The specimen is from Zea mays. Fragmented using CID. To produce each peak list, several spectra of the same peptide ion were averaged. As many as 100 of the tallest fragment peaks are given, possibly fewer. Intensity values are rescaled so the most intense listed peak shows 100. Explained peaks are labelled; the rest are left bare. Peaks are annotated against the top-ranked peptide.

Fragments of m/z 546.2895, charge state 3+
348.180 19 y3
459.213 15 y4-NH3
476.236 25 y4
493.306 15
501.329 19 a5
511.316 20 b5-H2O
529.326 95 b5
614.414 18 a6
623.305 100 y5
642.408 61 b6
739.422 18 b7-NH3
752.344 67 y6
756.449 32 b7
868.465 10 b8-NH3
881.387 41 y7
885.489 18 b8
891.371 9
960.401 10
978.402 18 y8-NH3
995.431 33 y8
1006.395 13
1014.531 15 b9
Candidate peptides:
1) KVSTILNEEFQNSK (confidence 0.99)
Modifications: none; Chemical formula: C71H117N19O25; Share of listed intensity explained: 93%; Bonds covered: 7 of 13; Order not shown by the fragments: K1-I5, N12-K14